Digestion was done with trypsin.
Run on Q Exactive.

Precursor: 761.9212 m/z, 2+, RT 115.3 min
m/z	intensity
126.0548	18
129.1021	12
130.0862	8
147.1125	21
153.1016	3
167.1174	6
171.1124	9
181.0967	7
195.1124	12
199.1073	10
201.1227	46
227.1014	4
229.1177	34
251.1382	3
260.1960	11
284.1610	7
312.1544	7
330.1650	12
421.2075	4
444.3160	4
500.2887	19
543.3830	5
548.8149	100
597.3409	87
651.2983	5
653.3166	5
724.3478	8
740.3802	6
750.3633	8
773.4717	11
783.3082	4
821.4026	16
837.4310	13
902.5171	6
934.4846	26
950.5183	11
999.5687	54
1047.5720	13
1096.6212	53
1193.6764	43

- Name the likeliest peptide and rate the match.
  - DLTPPPETEVALIK [0.99]

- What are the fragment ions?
  - 548.8149: y10++
- 597.3409: y11++
- 999.5687: y9
- 1096.6212: y10
- 201.1227: a2
- 1193.6764: y11
- 229.1177: b2
- 147.1125: y1
- 500.2887: y9++
- 195.1124: PP internal
- 330.1650: b3
- 129.1021: y1-H2O
- 260.1960: y2
- 773.4717: y7
- 199.1073: TP internal
- 171.1124: VA internal
- 750.3633: b7
- 130.0862: y1-NH3
- 312.1544: b3-H2O
- 181.0967: TP-H2O internal
- 167.1174: PP-CO internal
- 902.5171: y8
- 651.2983: PPPETE internal
- 653.3166: PPETEV internal
- 543.3830: y5
- 227.1014: PE internal
- 444.3160: y4
- 421.2075: PPPE internal